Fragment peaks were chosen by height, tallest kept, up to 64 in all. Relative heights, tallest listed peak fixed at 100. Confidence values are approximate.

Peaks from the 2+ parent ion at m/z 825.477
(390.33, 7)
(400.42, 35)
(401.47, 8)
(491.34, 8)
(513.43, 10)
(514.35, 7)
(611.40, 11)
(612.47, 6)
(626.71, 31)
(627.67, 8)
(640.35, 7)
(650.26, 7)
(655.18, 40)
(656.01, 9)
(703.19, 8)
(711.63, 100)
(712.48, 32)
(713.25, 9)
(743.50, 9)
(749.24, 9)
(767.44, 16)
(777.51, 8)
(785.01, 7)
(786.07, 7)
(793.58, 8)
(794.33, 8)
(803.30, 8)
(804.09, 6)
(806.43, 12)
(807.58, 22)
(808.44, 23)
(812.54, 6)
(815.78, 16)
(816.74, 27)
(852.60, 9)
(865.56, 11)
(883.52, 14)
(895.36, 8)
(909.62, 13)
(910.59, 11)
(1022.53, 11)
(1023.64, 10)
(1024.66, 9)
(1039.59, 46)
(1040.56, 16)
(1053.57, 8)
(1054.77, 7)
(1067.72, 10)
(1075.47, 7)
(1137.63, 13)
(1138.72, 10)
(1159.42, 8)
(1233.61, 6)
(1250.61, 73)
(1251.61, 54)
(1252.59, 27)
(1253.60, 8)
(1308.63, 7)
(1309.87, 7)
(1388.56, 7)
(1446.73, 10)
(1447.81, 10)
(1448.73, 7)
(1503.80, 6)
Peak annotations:
ion	m/z
y4	400.42
y5 +L	513.43
y8 +KEI	883.52
y10 +GV	1039.59
y13 +GPD	1308.63
y13(2+)	655.18
y14(2+) +L	711.63
b6	611.40
b8 +GV	767.44
b9 +K	895.36
b11 +EI	1137.63
b12 +L	1250.61
b14 +PV	1446.73
b15 +G	1503.80
y8-18	865.56
y10-17	1022.53
b7-18	650.26
b8-18	749.24
a7	640.35
y12(2+) or y6	626.71
precursor-18(2+)	816.74
y4 iso1	401.47
y10 iso1	1040.56
b11 iso1	1138.72
b14 iso1	1447.81
Call: VELGPDGVKEILPVGK
Est. probability: 0.99
Molecular formula: C75H128N18O23
Share of listed intensity explained: 55%
Cleavages seen: 9 of 15
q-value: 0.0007
Protein match: Malate dehydrogenase (LEL_02659, A0A168IEQ7)
Location: 287-302
Neutral mass: 1648.939 Da
Stretches of unproven order: V1-E2, G4-D6, G7-V8, E10-I11, P13-V14

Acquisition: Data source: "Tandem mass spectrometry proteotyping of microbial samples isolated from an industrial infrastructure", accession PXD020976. Protein digestion was performed with trypsin. Instrument for these spectra: LTQ Orbitrap. Low-resolution MS/MS; allow 0.5 m/z on fragment masses.